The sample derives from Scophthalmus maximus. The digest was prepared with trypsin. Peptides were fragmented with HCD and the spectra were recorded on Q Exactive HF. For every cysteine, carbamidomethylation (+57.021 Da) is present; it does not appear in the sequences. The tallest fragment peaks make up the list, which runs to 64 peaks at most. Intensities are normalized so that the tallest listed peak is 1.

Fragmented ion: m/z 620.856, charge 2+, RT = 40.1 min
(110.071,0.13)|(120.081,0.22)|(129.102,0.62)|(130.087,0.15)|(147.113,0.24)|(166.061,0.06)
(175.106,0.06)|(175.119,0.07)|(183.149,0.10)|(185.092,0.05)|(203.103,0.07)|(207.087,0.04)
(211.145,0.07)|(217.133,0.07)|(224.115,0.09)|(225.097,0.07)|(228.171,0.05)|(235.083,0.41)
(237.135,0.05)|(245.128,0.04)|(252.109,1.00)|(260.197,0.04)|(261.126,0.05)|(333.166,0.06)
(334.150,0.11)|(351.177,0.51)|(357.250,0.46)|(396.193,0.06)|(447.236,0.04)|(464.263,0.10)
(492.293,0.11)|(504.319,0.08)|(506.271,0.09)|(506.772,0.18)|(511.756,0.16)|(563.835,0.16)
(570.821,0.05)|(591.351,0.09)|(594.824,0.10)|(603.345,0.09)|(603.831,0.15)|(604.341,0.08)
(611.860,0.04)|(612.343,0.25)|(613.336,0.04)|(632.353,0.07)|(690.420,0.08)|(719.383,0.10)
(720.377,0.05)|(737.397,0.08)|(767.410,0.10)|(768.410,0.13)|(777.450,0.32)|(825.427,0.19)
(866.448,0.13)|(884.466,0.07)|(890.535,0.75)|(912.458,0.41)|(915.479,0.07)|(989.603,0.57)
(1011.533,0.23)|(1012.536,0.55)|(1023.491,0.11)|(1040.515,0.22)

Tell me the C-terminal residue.
Lysine (K)

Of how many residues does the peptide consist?
Number of residues: 11.

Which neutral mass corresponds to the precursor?
1239.697 Da, found by subtracting 1.00728 from the m/z and multiplying the difference by 2.

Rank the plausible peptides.
NHVLSVSFPIK
Conf.: confident

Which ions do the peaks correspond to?
- imm. H, 110.071
- imm. F, 120.081
- y1-18, 129.102
- y1-17, 130.087
- y1, 147.113
- internal PI-28, 183.149
- internal PI, 211.145
- internal FP-28, 217.133
- a2, 224.115
- b2-17, 235.083
- internal HV, 237.135
- internal FP, 245.128
- b2, 252.109
- y2, 260.197
- b3-18, 333.166
- b3-17, 334.150
- b3, 351.177
- y3, 357.250
- b4-17, 447.236
- b4, 464.263
- y4, 504.319
- y10^2+, 563.835
- y5, 591.351
- precursor-17^2+, 612.343
- b6-18, 632.353
- y6, 690.420
- b7-18, 719.383
- b7, 737.397
- y7, 777.450
- b8-18, 866.448
- b8, 884.466
- y8, 890.535
- y9, 989.603

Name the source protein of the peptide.
Glutamate dehydrogenase 1, mitochondrial (glud1a, A0A8D3A6F2), residues 94 to 104 (not unique: other genes encoding it, 5).

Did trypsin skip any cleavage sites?
None were missed.